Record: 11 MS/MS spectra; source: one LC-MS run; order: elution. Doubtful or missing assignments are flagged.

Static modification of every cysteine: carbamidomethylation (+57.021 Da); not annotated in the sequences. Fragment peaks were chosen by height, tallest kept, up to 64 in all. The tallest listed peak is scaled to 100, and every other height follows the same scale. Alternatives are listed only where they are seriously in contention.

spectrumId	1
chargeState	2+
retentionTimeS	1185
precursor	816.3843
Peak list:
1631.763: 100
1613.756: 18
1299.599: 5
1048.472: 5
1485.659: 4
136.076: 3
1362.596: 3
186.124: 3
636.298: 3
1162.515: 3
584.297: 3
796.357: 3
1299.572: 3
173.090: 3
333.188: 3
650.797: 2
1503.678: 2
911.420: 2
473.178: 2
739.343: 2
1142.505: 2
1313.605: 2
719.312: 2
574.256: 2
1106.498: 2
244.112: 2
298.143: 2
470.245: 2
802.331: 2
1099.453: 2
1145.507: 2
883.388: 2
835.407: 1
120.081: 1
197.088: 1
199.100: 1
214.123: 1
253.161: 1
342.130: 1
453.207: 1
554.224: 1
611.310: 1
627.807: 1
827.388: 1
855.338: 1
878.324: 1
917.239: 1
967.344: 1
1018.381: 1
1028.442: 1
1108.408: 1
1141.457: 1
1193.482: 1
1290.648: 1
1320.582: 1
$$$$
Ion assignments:
* 333.188 = y2 +WK
* 470.245 = y3 +H
* 584.297 = y5 +GG
* 835.407 = y7 +NH
* 1362.596 = y11
* 911.420 = b7
* 1048.472 = b8 +H
* 1162.515 = b10 +GG
* 1299.572 = b11 +H
* 1485.659 = b12 +W
* 1141.457 = y9-NH3
* 253.161 = b2-NH3
* 1145.507 = b10-NH3
* 1631.763 = prec
* 120.081 = immonium F
* 136.076 = immonium Y
Leading candidate: IRFGCYNHGGHWK (near certain)
PTMs: only the fixed ones
Protein: 17 kDa phloem lectin Lec17-3 (E5676_scaffold313G00610, A0A5A7TVN7)

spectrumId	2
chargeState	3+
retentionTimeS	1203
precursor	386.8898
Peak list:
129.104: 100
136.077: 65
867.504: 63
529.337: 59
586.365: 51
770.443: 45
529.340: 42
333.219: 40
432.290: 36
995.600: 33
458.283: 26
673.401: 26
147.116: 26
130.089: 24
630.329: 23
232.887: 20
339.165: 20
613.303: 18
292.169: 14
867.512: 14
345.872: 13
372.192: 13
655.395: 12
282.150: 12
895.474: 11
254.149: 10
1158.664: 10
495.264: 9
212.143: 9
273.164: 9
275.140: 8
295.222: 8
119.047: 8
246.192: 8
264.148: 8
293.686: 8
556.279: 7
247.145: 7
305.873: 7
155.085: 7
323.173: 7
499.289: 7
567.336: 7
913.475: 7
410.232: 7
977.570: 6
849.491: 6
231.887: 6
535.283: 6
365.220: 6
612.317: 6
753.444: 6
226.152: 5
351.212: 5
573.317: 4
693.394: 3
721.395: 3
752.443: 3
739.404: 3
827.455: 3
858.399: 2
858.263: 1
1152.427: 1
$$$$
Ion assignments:
* 147.116 = y1 +K
* 333.219 = y3 +SV
* 432.290 = y4 +V
* 529.337 = y5 +P
* 586.365 = y6 +G
* 293.686 = y6^2+
* 673.401 = y7 +S
* 770.443 = y8 +P
* 867.504 = y9 +P
* 995.600 = y10 +K
* 292.169 = b2 +YK
* 573.317 = b5 +PPS
* 630.329 = b6 +G
* 913.475 = b9 +PVS
* 129.104 = y1-H2O
* 130.089 = y1-NH3
* 655.395 = y7-H2O
* 752.443 = y8-H2O
* 849.491 = y9-H2O
* 977.570 = y10-H2O
* 275.140 = b2-NH3
* 372.192 = b3-NH3
* 556.279 = b5-NH3
* 612.317 = b6-H2O
* 613.303 = b6-NH3
* 895.474 = b9-H2O
* 1158.664 = prec
* 282.150 = int(PPS)
* 136.077 = immonium Y
Leading candidate: YKPPSGPVSVK (near certain)
PTMs: none
Protein: Leucine aminopeptidase 1-like (E5676_scaffold546G00410, A0A5D3BBT1)

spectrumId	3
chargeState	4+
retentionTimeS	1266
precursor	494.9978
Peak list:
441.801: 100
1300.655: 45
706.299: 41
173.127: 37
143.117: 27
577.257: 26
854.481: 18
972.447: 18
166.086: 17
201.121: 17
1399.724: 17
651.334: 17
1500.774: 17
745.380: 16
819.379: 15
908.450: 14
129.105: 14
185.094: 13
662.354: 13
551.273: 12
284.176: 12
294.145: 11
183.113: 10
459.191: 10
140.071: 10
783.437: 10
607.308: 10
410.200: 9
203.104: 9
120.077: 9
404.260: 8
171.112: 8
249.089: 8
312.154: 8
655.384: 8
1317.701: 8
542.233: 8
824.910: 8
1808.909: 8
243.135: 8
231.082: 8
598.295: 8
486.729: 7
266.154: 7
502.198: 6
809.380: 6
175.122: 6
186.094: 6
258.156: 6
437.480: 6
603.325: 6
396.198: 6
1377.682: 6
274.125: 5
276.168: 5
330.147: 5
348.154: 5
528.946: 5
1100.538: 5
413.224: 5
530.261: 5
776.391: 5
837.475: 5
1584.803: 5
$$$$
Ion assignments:
* 175.122 = y1 +R
* 276.168 = y2 +T
* 404.260 = y3 +K
* 662.354 = y5 +EE
* 809.380 = y6 +M[Oxidation]
* 972.447 = y7 +Y
* 486.729 = y7^2+
* 1100.538 = y8 +K
* 607.308 = y9^2+ +L
* 1300.655 = y10 +S
* 1399.724 = y11 +V
* 1500.774 = y12 +T
* 258.156 = y2-H2O
* 745.380 = y6-CH4SO
* 908.450 = y7-CH4SO
* 312.154 = b3-H2O
* 459.191 = b4-H2O
* 203.104 = a2
Leading candidate: ETVM[Oxidation]TVSLKYM[Oxidation]EEKTR (near certain)
PTMs: oxidation on M4 and oxidation on M11
Protein: Agglutinin domain-containing protein (E5676_scaffold266G001170, A0A5A7TF97)

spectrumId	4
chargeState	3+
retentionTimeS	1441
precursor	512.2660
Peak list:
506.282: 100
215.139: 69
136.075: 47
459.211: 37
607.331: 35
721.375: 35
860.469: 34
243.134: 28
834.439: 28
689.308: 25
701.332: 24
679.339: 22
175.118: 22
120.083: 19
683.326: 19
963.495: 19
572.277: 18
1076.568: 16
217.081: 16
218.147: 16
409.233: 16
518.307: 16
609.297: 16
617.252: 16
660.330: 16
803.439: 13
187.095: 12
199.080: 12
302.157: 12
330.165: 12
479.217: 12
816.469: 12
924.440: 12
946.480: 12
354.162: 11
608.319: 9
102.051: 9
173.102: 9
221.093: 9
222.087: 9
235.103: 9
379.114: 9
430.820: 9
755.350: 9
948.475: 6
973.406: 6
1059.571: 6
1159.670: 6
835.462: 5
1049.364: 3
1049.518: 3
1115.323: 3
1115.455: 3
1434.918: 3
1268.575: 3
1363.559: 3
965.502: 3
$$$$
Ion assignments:
* 175.118 = y1 +R
* 409.233 = y3 +PH
* 506.282 = y4 +P
* 607.331 = y5 +T
* 721.375 = y6 +N
* 963.495 = y8 +EI
* 1076.568 = y9 +I
* 243.134 = b2 +LE
* 330.165 = b3 +S
* 459.211 = b4 +E
* 701.332 = b6 +IE
* 946.480 = y8-NH3
* 1059.571 = y9-NH3
* 683.326 = b6-H2O
* 215.139 = a2
* 217.081 = int(ES)
Leading candidate: LESEIEINTPPHR (near certain)
PTMs: none
Protein: MLP-like protein 329 (E5676_scaffold157G00360, A0A5D3C4K5)

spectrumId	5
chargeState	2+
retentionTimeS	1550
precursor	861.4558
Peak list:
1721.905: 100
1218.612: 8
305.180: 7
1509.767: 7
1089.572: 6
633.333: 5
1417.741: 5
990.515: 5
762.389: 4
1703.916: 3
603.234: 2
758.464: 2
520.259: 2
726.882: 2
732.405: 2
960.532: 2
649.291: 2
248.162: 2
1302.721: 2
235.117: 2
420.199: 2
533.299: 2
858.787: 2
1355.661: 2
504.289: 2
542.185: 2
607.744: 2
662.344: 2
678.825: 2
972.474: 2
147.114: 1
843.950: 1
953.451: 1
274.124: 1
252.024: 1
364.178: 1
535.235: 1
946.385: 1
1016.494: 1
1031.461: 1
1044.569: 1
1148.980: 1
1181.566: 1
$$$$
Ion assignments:
* 147.114 = y1 +K
* 248.162 = y2 +T
* 305.180 = y3 +G
* 533.299 = y5 +LD
* 762.389 = y7 +TQ
* 990.515 = y9 +EV
* 1089.572 = y10 +V
* 1218.612 = y11 +E
* 1355.661 = y12 +H
* 726.882 = y13^2+ +P
* 1509.767 = y14 +G
* 504.289 = b5
* 633.333 = b6 +E
* 732.405 = b7 +V
* 960.532 = b9 +EV
* 1302.721 = b12 +TQL
* 1417.741 = b13 +D
* 1721.905 = prec
Leading candidate: IVGPHEVEVTQLDGTK (near certain)
PTMs: none
Protein: Glutathione reductase (E5676_scaffold434G002600, A0A5A7U178)

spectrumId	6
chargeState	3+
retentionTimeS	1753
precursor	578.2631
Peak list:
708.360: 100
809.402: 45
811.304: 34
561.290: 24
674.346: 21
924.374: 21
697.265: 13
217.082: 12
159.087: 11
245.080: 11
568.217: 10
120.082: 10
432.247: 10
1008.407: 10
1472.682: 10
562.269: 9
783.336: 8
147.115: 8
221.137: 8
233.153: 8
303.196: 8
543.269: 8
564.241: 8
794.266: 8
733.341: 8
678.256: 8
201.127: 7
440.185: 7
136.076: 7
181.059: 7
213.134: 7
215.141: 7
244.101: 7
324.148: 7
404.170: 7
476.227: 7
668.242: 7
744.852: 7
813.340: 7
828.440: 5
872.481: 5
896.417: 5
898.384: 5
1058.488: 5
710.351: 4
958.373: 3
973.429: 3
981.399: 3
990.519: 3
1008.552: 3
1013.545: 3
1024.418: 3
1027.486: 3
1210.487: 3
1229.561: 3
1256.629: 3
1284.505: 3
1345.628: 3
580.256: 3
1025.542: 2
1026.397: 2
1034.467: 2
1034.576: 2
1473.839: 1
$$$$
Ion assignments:
* 147.115 = y1 +K
* 432.247 = y4 +EGV
* 561.290 = y5 +E
* 708.360 = y6 +F
* 809.402 = y7 +T
* 744.852 = y12^2+
* 245.080 = b2 +DE
* 568.217 = b4 +WH
* 697.265 = b5 +E
* 811.304 = b6 +N
* 924.374 = b7 +L
* 543.269 = y5-H2O
* 794.266 = b6-NH3
* 1008.407 = b8-NH3
* 1284.505 = b10-NH3
* 217.082 = a2
* 215.141 = int(LT)
* 324.148 = int(WH)
* 120.082 = immonium F
Leading candidate: DEWHENLTFEEGVK (near certain)
PTMs: none
Protein: Proteasome subunit beta (E5676_scaffold84G00450, A0A5D3CQV9)

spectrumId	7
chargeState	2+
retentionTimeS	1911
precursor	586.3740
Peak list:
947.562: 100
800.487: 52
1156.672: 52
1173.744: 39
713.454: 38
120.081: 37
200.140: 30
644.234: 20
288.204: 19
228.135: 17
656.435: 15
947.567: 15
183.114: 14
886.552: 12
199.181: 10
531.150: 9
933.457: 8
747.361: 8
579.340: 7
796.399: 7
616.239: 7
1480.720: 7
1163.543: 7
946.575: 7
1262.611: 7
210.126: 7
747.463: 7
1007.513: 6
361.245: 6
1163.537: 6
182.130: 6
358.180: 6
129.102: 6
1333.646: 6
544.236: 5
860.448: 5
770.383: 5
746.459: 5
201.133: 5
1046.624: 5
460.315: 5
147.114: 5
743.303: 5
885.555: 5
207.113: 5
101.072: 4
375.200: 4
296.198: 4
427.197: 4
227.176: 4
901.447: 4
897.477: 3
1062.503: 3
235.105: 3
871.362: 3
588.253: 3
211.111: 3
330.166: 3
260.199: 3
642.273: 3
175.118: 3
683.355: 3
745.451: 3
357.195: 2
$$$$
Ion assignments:
* 175.118 = y1 +R
* 288.204 = y2 +I
* 745.451 = y6
* 227.176 = b2 +LI
* 656.435 = b6
* 296.198 = b3-H2O
* 199.181 = a2
Leading candidate: LISITKLDIR (very likely)
PTMs: none
Protein: Dimeric phloem specific lectin PP2 (E5676_scaffold302G00020, A0A5D3CK31)

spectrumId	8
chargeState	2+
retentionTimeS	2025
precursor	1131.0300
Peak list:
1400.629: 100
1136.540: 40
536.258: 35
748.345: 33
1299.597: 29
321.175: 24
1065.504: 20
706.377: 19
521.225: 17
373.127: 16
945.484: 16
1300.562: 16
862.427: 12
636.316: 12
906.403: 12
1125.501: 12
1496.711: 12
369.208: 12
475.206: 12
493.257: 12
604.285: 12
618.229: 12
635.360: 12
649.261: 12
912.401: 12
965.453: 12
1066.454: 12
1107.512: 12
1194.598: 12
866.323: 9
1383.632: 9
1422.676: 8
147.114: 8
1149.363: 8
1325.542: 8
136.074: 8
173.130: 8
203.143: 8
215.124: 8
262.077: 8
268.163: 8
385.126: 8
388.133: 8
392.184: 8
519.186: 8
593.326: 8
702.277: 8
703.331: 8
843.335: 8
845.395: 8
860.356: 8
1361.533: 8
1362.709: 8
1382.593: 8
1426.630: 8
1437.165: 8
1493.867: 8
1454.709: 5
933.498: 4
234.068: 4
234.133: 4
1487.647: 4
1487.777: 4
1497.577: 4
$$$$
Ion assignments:
* 147.114 = y1 +K
* 321.175 = y3 +SS
* 536.258 = y5 +NT
* 706.377 = y7 +AV
* 392.184 = b3 +IYD
* 521.225 = b4 +E
* 748.345 = b6 +QV
* 1426.630 = b12
* 136.074 = immonium Y
Leading candidate: IYDEQVVTM[Oxidation]AMEEAVNTSSK (toss-up) or IYDEQVVTMAM[Oxidation]EEAVNTSSK (long shot)
Positional isomers that this scan does not fully resolve.
Protein: Agglutinin domain-containing protein (E5676_scaffold266G001150, A0A5A7T932)

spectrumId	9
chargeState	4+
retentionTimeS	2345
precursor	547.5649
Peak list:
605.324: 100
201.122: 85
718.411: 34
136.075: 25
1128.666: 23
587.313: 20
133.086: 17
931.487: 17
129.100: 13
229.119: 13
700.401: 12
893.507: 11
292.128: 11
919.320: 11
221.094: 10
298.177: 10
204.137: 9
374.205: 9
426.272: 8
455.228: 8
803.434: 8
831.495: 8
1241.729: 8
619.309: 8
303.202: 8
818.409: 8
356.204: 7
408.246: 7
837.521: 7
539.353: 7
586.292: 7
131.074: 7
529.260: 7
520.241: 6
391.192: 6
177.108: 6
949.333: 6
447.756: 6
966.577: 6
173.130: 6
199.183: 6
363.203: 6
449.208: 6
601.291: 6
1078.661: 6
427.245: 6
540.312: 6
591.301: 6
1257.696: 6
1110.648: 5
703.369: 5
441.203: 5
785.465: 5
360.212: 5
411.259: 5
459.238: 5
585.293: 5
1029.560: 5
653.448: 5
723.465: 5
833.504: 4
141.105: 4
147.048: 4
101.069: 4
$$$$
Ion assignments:
* 204.137 = y2 +GK
* 303.202 = y3 +V
* 605.324 = y7
* 718.411 = y8 +I
* 831.495 = y9 +L
* 1128.666 = y12 +PTV
* 229.119 = b2 +DL
* 449.208 = b4 +YG
* 520.241 = b5 +A
* 619.309 = b6 +V
* 818.409 = b8 +QA
* 931.487 = b9 +I
* 1257.696 = b12 +KPT
* 587.313 = y7-H2O
* 700.401 = y8-H2O
* 1110.648 = y12-H2O
* 601.291 = b6-H2O
* 201.122 = a2
* 221.094 = int(YG)
* 292.128 = int(YGA)
* 298.177 = int(PTV)
* 411.259 = int(PTVL)
* 426.272 = int(KPTV)
* 136.075 = immonium Y
Leading candidate: DLYGAVQAIKPTVLIGTSGVGK (near certain)
PTMs: none
Protein: Malic enzyme (E6C27_scaffold82G003800, A0A5A7VH34)

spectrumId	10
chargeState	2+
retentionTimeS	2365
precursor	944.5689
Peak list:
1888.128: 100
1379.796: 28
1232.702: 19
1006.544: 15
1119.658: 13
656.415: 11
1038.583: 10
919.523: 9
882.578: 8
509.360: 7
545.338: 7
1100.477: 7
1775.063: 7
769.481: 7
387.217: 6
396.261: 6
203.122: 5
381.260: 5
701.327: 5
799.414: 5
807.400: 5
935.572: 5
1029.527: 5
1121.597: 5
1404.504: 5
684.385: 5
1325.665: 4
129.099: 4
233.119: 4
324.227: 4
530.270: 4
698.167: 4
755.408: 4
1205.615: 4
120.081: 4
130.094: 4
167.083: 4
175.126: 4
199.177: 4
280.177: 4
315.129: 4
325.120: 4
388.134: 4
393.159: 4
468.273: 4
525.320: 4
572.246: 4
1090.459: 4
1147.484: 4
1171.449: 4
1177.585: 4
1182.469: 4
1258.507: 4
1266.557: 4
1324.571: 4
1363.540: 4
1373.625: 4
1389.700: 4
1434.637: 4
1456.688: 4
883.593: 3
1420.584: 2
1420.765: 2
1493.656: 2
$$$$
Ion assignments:
* 545.338 = y5
* 919.523 = y9
* 1006.544 = y10 +S
* 1119.658 = y11 +I
* 1232.702 = y12 +I
* 1379.796 = y13 +F
* 1775.063 = y17
* 324.227 = b3 +IPL
* 656.415 = b6 +GKF
* 882.578 = b8 +II
* 935.572 = prec-H2O^2+
* 1888.128 = prec
* 396.261 = int(PLGK)
* 120.081 = immonium F
Leading candidate: IPLGKFIISSSVTSGIIR (very likely)
PTMs: none
Protein: 17 kDa phloem lectin Lec17-3 (E5676_scaffold726G00230, A0A5D3B9Y6)

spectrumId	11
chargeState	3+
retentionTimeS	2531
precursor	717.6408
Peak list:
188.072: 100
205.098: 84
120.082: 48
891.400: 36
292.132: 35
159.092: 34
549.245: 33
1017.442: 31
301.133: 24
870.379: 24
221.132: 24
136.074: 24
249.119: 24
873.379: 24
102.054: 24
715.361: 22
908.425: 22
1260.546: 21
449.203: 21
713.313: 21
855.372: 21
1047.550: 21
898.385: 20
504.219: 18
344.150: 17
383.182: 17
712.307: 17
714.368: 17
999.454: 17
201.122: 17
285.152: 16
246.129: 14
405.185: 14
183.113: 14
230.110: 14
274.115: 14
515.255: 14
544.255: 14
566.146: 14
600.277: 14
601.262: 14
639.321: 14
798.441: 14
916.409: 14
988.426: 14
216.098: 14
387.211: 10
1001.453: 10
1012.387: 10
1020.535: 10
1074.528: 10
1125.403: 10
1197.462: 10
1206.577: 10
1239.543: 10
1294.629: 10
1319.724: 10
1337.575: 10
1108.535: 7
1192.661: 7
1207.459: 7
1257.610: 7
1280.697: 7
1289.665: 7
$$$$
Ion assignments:
* 205.098 = y1 +W
* 292.132 = y2 +S
* 891.400 = y9
* 249.119 = b2 +TF
* 549.245 = b4 +WN
* 712.307 = b5 +Y
* 870.379 = b7 +SA
* 1017.442 = b8 +F
* 1260.546 = b10 +EN
* 274.115 = y2-H2O
* 873.379 = y9-H2O
* 999.454 = b8-H2O
* 221.132 = a2
* 216.098 = int(SGA)
* 102.054 = immonium E
* 120.082 = immonium F
* 136.074 = immonium Y
* 159.092 = immonium W
Leading candidate: TFWNYSAFENPTSGAEGSW (very likely)
PTMs: none
Protein: Proteasome subunit beta (E5676_scaffold84G00450, A0A5D3CQV9)

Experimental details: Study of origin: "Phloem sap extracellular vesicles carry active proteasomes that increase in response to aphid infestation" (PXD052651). Sample species: Cucumis melo var. momordica. Conditions of this sample: material: phloem sap extracellular vesicles. Peptides were generated by digestion with trypsin. Instrument = TripleTOF 5600.